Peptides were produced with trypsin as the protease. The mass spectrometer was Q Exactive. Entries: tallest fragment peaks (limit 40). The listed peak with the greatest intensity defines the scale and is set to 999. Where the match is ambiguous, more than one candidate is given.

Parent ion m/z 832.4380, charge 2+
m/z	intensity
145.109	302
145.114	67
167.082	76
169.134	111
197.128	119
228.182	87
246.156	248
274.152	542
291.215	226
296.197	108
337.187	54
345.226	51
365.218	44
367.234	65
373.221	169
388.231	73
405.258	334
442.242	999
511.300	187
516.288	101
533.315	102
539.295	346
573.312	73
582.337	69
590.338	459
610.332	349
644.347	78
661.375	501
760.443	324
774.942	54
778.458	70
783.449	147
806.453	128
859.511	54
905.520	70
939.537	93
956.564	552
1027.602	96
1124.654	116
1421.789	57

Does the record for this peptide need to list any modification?
Yes. To report: an iTRAQ 4-plex tag on the N-terminus, phosphorylation on S3 and an iTRAQ 4-plex tag on K13.

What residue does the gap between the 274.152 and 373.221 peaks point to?
The observed gap, 99.069, agrees with the residue mass of valine (V), 99.068.

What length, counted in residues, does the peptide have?
Residue count: 13.

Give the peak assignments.
  291.215 y1
  405.258 y2
  533.315 y3
  590.338 y4
  661.375 y5
  760.443 y6
  859.511 y7
  956.564 y8
  1027.602 y9
  1124.654 y10
  274.152 b1
  373.221 b2
  388.231 y2-NH3
  516.288 y3-NH3
  573.312 y4-NH3
  644.347 y5-NH3
  939.537 y8-NH3
  442.242 b3-H3PO4
  539.295 b4-H3PO4
  610.332 b5-H3PO4
  806.453 b7-H3PO4
  905.520 b8-H3PO4
  246.156 a1
  345.226 a2
  783.449 p-H3PO4(2+)
  169.134 PV-CO internal
  197.128 PV internal
  296.197 PVV internal
  365.218 PAPV internal
  367.234 APVV internal
  145.109 tag ion

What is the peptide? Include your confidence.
{"(itraq4)-EVS(ph)PAPVVAGQNK(itraq4)": "near certain, 99%"}

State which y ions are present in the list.
y1, y2, y3, y4, y5, y6, y7, y8, y9 and y10.

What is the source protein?
Signal-induced proliferation-associated 1-like protein 3 (Sipa1l3, G3X9J0), residues 1356 to 1368.

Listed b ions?
b1 and b2.